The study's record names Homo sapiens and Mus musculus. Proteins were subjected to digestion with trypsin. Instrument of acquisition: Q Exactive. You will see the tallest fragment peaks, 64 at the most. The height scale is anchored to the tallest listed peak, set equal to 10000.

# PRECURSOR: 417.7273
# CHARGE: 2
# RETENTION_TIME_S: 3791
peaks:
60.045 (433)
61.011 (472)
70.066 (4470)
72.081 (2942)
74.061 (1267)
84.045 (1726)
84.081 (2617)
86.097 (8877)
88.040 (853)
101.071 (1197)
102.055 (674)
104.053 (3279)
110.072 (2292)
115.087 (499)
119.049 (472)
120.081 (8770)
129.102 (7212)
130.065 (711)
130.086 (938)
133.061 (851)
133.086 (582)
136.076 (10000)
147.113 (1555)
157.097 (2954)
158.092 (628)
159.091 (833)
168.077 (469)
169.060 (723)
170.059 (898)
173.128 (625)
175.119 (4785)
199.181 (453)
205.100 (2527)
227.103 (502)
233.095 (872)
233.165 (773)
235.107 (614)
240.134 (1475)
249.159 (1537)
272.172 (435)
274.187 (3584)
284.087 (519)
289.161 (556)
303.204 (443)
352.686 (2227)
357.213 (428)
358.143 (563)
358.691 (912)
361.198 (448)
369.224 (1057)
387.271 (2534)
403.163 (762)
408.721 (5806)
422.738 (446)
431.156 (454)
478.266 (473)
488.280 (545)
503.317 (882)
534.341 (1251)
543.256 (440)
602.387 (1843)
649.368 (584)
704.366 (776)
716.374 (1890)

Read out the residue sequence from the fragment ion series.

The 2+ precursor ion, m/z 417.7273, has neutral mass 833.440 Da.

y ladder from the C-terminus, baseline water + proton = 19.018:
y1 175.119: +156.101 = R
y2 274.187: +99.068 = V
y3 387.271: +113.084 = L/I
y4 534.341: +147.070 = F
y5 649.368: +115.027 = D
Subtract the last y ion from the whole peptide (MH+): 185.08 = perhaps A + N, or G + Q (order unknown)

Together the steps give (185.08 Da)DFLVR, with each open stretch written as its mass. L = Leu or Ile.

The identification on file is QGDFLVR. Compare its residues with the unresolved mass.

- QG: calculated 185.080, observed 185.08
Whole peptide: calculated 833.440 Da, measured 833.440.

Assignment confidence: confident
Matched peaks: 175.119 y1 | 274.187 y2 | 387.271 y3 | 534.341 y4 | 649.368 y5 | 168.077 b2-H2O | 169.060 b2-NH3 | 284.087 b3-NH3 | 431.156 b4-NH3 | 543.256 b5-H2O | 101.071 a1 | 158.092 a2 | 408.721 parent-H2O(2+) | 72.081 imm V | 84.045 imm Q-NH3 | 86.097 imm L/I | 88.040 imm D | 120.081 imm F